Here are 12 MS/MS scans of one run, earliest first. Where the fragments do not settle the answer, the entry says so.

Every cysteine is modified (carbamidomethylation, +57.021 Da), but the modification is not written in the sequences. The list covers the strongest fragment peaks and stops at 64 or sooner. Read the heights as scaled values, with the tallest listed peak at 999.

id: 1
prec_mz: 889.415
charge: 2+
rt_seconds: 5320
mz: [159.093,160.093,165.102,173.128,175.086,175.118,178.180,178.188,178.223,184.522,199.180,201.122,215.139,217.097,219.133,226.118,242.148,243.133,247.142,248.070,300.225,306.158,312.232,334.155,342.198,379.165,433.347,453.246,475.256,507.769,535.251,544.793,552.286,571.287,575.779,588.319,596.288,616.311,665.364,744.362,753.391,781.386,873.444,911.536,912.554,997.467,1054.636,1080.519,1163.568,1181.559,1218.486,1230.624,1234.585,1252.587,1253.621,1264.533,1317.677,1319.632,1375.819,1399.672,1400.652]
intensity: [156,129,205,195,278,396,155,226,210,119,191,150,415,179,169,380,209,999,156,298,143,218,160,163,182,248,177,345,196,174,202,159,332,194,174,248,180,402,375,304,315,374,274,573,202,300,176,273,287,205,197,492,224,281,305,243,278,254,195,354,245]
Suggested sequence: IEVSQSHPAMTAFCSL 99%
Elemental formula: C76H120N20O25S2; Share of listed intensity explained: 32%; Backbone bonds with an ion: 8 of 15; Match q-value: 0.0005; Protein: Receptor for retinol uptake STRA6 (STRA6, Q9BX79); Order taken from the database: I1-E2, S4-H7, P8-M10, S15-L16
Peak identities: y2-H2O 201.12 | a2 215.14 | y2 219.13 | b2 243.13 | HPA internal 306.16 | b3 342.20 | y3 379.17 | a7 753.39 | b7 781.39 | y9 997.47 | b10 1080.52 | b11-H2O 1163.57 | b11 1181.56 | b12-H2O 1234.59 | b12 1252.59 | b13 1399.67

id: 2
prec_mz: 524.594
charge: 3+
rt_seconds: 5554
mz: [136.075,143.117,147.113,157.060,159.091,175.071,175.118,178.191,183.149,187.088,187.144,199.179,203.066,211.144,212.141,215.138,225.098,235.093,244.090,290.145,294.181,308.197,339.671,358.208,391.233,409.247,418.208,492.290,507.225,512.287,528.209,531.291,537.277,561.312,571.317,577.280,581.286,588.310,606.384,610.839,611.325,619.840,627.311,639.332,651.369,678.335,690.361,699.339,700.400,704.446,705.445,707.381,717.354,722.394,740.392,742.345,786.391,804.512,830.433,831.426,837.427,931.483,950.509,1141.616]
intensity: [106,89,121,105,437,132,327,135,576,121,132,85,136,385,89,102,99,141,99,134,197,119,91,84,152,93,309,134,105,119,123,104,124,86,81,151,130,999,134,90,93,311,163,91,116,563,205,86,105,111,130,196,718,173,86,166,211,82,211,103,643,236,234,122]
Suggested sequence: SDMPPLTLEGIQDR 99%
Elemental formula: C66H110N18O24S; Share of listed intensity explained: 57%; Backbone bonds with an ion: 12 of 13; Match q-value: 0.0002; Protein: Acyl carrier protein, mitochondrial (NDUFAB1, O14561); Order taken from the database: S1-D2
Peak identities: a2 175.07 | y1 175.12 | PL-CO internal 183.15 | LT-CO internal 187.14 | b2 203.07 | PL internal 211.14 | LT internal 215.14 | QD internal 244.09 | y2 290.15 | PPL internal 308.20 | PPLT internal 409.25 | y3 418.21 | b5 528.21 | y4 531.29 | y10++ 571.32 | y5 588.31 | y11-H2O++ 610.84 | y11-NH3++ 611.33 | y11++ 619.84 | PPLTLE internal 651.37 | y6-H2O 699.34 | y6 717.35 | b7 742.35 | prec++ 786.39 | y7 830.43 | b8-H2O 837.43 | y8 931.48 | y10 1141.62

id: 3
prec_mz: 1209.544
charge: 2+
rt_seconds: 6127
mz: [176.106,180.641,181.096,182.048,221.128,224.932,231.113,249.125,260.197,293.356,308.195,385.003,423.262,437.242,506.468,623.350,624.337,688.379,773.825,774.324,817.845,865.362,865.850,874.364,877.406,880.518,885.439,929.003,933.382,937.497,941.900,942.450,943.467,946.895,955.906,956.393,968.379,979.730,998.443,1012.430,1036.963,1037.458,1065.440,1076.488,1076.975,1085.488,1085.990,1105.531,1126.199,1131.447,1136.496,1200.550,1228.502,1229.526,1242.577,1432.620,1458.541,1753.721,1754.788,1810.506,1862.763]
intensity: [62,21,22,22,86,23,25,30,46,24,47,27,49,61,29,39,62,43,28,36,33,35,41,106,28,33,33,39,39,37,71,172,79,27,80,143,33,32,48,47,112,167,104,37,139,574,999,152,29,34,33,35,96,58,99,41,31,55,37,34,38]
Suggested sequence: FTPPLED(-18.01)SCFHYGFNSNYLK 60%; or FTPPLEDS(-18.01)CFHYGFNSNYLK 15%; or FTPPLE(-18.01)DSCFHYGFNSNYLK 10%
Same sequence; the site is what is uncertain.
Protein: Epoxide hydrolase 1 (EPHX1, P07099)
Peak identities, taking the likeliest candidate: a2 221.13 | b2-H2O 231.11 | b2 249.13 | y2 260.20 | PPL internal 308.20 | y3 423.26 | PPLE internal 437.24 | y5 624.34 | y7 885.44 | y8 942.45 | y17++ 1036.96 | y17++ isotope 1037.46 | y18-H2O++ 1076.49 | y18-NH3++ 1076.98 | y18++ 1085.49 | y18++ isotope 1085.99 | y9 1105.53 | b19++ 1136.50 | prec-H2O++ 1200.55 | y10 1242.58 | y15 1862.76

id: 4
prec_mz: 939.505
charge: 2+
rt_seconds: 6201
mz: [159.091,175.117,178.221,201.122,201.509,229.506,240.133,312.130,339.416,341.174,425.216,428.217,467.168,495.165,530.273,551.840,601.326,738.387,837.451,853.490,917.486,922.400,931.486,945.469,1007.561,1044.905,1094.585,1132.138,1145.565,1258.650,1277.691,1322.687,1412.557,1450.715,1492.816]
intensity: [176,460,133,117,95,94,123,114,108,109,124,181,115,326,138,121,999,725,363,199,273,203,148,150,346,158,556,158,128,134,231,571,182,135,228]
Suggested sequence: AGLGSGLS(+27.99)LSGLVHPELSR 40%
Peak identities: y1 175.12 | LS internal 201.12 | b6-H2O 425.22 | y5 601.33 | y6 738.39 | y7 837.45 | y9 1007.56 | y10 1094.59 | b14 1277.69 | y12 1322.69 | y14 1492.82

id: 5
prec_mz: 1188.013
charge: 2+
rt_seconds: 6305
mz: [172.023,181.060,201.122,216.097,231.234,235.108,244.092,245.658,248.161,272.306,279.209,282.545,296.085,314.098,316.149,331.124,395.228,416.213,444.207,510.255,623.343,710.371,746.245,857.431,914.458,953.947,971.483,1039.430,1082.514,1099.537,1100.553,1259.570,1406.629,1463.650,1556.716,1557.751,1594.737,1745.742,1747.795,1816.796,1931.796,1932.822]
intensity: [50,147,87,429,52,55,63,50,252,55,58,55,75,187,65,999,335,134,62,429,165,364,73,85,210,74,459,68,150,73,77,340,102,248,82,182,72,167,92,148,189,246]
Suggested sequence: SQDIDAD(-18.01)GQGFCQGGFSIDFTK 85%
Elemental formula: C102H147N27O37S; Share of listed intensity explained: 79%; Backbone bonds with an ion: 17 of 21; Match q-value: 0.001; Protein: Integrin alpha-V (ITGAV, P06756); Order taken from the database: S1-Q2, D7-Q9, T21-K22
Peak identities: SI internal 201.12 | b2 216.10 | FS internal 235.11 | QD internal 244.09 | y2 248.16 | b3-NH3 314.10 | SID internal 316.15 | b3 331.12 | y3 395.23 | a4 416.21 | b4 444.21 | y4 510.26 | y5 623.34 | y6 710.37 | y7 857.43 | y8 914.46 | y9 971.48 | y10-NH3 1082.51 | y10 1099.54 | y11 1259.57 | y12 1406.63 | y13 1463.65 | y16 1745.74 | y17 1816.80 | y18 1931.80

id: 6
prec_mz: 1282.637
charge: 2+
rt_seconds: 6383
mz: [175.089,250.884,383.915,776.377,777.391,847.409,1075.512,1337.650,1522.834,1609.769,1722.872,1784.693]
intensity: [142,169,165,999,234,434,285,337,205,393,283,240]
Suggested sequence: VQETGDIVISNAYVDLAPTSGTS(+27.99)AK 15%; or VQETGDIVISNAYVDLAPTS(+27.99)GTSAK 15%; or VQETGDIVISNAYVDLAPT(+27.99)SGTSAK 5%; or VQETGDIVISNAYVDLAPTSGT(+27.99)SAK 5%
Same sequence; the site is what is uncertain.
Peak identities, taking the likeliest candidate: y8 776.38 | y9 847.41 | y11 1075.51 | y13 1337.65 | y16 1609.77 | y17 1722.87

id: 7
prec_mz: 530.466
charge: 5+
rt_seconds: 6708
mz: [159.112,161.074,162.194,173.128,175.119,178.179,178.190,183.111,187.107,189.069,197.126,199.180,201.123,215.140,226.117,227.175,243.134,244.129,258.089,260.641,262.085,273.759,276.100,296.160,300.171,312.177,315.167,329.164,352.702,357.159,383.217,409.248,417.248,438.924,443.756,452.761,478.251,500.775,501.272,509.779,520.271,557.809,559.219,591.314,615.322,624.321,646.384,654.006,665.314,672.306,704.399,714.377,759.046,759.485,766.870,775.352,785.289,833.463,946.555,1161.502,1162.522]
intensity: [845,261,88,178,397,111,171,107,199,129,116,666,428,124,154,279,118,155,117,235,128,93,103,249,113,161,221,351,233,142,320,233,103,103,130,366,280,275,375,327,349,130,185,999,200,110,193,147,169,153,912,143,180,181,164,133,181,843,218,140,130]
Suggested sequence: GMSVSD(-18.01)LADKLSTDDLNSLIAHAHR 20%; or GMSVSDLAD(-18.01)KLSTDDLNSLIAHAHR 15%; or GMSVSDLADKLSTD(-18.01)DLNSLIAHAHR 15%; or GMSVSDLADKLSTDD(-18.01)LNSLIAHAHR 15%
Same sequence; the site is what is uncertain.
Peak identities, taking the likeliest candidate: SV-CO internal 159.11 | a2 161.07 | LS-CO internal 173.13 | y1 175.12 | LS-H2O internal 183.11 | SV internal 187.11 | b2 189.07 | LI-CO internal 199.18 | LS internal 201.12 | LI internal 227.18 | DK internal 244.13 | b3-H2O 258.09 | y4++ 260.64 | b3 276.10 | y5++ 296.16 | y2 312.18 | ADK internal 315.17 | y6++ 352.70 | b4-H2O 357.16 | y3 383.22 | y7++ 409.25 | y8-H2O++ 443.76 | y8++ 452.76 | y9-H2O++ 500.78 | y9-NH3++ 501.27 | y9++ 509.78 | y4 520.27 | y10-NH3++ 557.81 | b6 559.22 | y5 591.31 | y11-NH3++ 615.32 | b7 672.31 | y6 704.40 | y14-NH3++ 766.87

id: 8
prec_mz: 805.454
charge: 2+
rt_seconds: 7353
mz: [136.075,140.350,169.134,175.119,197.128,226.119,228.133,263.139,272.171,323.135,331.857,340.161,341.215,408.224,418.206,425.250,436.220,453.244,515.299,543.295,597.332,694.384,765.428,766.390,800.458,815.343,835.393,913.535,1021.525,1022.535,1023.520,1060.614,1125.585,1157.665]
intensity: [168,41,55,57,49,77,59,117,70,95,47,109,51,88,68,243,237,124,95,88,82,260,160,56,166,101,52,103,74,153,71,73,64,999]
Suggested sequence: KNN(-17.03)LPFLTNVTLPR 45%; or KN(-17.03)NLPFLTNVTLPR 25%
Same sequence; the site is what is uncertain.
Peak identities, taking the likeliest candidate: y1 175.12 | b2-NH3 226.12 | y2 272.17 | b3-NH3 323.14 | b3 340.16 | a4 425.25 | b4-NH3 436.22 | b4 453.24 | y7 800.46 | y9 1060.61 | y10 1157.67

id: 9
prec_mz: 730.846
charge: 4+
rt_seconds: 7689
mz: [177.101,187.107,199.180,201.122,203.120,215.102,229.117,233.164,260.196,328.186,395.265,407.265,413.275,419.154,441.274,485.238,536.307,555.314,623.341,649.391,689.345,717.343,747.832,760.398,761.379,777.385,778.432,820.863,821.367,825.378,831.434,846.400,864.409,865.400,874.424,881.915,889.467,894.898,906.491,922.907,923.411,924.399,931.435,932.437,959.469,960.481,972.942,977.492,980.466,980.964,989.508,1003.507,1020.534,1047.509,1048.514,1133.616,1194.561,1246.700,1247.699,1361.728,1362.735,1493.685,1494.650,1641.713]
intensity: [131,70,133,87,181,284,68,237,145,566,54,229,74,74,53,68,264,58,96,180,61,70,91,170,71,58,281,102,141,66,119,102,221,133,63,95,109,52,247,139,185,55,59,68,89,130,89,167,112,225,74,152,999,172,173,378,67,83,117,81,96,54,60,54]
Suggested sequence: FISDKDASIVGFFD(-18.01)DSFSEAHSEFLK 40%; or FISDKDASIVGFFDD(-18.01)SFSEAHSEFLK 40%; or FISDKDASIVGFFDDS(-18.01)FSEAHSEFLK 10%
Same sequence; the site is what is uncertain.
Protein: Protein disulfide-isomerase A3 (PDIA3, P30101)
Peak identities, taking the likeliest candidate: a2 233.16 | y2 260.20 | y3 407.27 | y4 536.31 | y5 623.34 | y6 760.40 | y14++ 820.86 | y14++ isotope 821.37 | y7 831.43 | b8-H2O 846.40 | b8 864.41 | y16++ 922.91 | y16++ isotope 923.41 | y8 960.48 | b9 977.49 | y9 1047.51 | y9 isotope 1048.51

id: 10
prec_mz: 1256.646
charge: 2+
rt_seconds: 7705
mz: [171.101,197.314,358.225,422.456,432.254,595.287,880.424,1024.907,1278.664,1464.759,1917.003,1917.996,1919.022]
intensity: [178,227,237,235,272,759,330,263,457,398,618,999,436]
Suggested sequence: FKGFDPNQLSVATLLFEGDREK isolated at M+1 60%
Peak identities: y3 432.25 | b5 595.29 | y7 880.42 | y11 1278.66 | y13 1464.76 | y17 1917.00 | y17 isotope 1918.00

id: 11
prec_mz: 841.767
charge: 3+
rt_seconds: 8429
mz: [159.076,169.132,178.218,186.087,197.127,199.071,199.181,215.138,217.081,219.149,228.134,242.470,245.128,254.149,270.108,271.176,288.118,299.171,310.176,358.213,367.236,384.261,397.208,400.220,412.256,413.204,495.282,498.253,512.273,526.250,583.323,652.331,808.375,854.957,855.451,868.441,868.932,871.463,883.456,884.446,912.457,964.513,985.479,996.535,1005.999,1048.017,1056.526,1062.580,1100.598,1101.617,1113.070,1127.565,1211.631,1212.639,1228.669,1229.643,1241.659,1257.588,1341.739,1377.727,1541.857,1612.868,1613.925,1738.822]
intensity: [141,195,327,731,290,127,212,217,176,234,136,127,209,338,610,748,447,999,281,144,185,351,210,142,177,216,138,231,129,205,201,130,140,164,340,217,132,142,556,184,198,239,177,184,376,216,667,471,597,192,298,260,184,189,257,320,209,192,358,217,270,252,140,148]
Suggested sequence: GGALLTSTSGPGFHLMLPFIT(+27.99)SYK 80%; or GGALLTSTSGPGFHLMLPFITS(+27.99)YK 5%
Same sequence; the site is what is uncertain.
Protein: Erlin-2 (ERLIN2, O94905)
Peak identities, taking the likeliest candidate: b3 186.09 | a4 271.18 | b4 299.17 | y2 310.18 | LML internal 358.21 | a5 384.26 | y3 397.21 | b5 412.26 | y4 526.25 | y15++ 868.44 | y7 883.46 | y8 996.54 | y18++ 1006.00 | y19-NH3++ 1048.02 | y19++ 1056.53 | y20++ 1113.07 | y11 1377.73

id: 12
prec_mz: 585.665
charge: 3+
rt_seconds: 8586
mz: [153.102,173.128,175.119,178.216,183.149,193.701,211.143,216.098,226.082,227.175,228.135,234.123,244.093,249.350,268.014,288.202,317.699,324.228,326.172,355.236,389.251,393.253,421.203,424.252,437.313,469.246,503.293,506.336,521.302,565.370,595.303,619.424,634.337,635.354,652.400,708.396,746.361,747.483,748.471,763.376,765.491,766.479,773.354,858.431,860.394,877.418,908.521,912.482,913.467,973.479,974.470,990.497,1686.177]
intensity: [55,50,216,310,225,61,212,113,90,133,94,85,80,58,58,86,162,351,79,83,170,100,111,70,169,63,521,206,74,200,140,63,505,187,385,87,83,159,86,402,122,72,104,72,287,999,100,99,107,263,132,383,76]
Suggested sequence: PILLQSLLNEMNTLR 99%
Elemental formula: C77H135N21O23S; Share of listed intensity explained: 70%; Backbone bonds with an ion: 13 of 14; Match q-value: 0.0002; Protein: Bestrophin-1 (BEST1, O76090); Order taken from the database: P1-I2
Peak identities: y1 175.12 | a2 183.15 | b2 211.14 | QS internal 216.10 | NE-H2O internal 226.08 | IL internal 227.18 | LN internal 228.14 | NE internal 244.09 | y2 288.20 | b3 324.23 | LLQ internal 355.24 | y3 389.25 | b4 437.31 | y4 503.29 | b5 565.37 | y5 634.34 | b6 652.40 | y6-NH3 746.36 | b7-H2O 747.48 | b7-NH3 748.47 | y6 763.38 | b7 765.49 | y7-NH3 860.39 | y7 877.42 | y8-NH3 973.48 | y8 990.50

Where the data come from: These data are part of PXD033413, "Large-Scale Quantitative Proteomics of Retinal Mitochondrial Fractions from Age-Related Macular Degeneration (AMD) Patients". Sample: Homo sapiens. Experimental condition: material: retinal pigment epithelium, organelle-enriched fraction; clinical group: early AMD (Minnesota Grading System stage 2). The sample was digested using trypsin. Run on Orbitrap Fusion Lumos.